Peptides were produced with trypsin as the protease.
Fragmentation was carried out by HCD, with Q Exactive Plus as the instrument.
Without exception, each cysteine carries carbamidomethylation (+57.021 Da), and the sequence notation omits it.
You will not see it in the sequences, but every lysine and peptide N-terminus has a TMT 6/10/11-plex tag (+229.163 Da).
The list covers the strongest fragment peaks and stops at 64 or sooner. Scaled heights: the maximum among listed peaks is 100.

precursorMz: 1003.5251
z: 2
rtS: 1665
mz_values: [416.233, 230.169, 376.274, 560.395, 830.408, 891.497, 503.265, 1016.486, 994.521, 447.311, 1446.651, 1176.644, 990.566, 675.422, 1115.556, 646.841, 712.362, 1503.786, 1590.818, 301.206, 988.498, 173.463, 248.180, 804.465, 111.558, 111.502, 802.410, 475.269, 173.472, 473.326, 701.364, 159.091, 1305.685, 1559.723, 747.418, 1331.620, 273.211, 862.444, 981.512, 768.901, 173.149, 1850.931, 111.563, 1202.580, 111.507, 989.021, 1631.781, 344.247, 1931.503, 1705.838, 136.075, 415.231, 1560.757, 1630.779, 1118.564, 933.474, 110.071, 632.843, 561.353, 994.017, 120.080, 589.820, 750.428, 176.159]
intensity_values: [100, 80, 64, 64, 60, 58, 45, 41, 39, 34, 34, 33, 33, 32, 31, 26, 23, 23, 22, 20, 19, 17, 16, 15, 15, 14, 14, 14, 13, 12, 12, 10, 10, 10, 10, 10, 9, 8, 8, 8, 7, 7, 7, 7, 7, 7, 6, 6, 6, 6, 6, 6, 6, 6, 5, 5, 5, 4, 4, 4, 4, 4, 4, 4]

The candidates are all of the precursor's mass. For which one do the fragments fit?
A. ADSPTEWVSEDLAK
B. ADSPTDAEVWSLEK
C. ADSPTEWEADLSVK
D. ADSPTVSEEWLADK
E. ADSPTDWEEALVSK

Best fit: A
Matched ions (b and y): 23 for A, 14 for B, 15 for C, 12 for D and 11 for E.

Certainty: 99%
Peak identities: 159.091: W immonium, 230.169: intact tag, 273.211: a1, 301.206: b1, 376.274: y1, 416.233: b2, 447.311: y2, 475.269: a3, 503.265: b3, 560.395: y3, 675.422: y4, 701.364: b5, 802.410: a6, 804.465: y5, 830.408: b6, 891.497: y6, 990.566: y7, 994.521: precursor-H2O^2+, 1016.486: b7, 1115.556: b8, 1176.644: y8, 1202.580: b9, 1305.685: y9, 1331.620: b10, 1446.651: b11, 1503.786: y11, 1590.818: y12, 1630.779: b13, 1631.781: b13 M+1, 1705.838: y13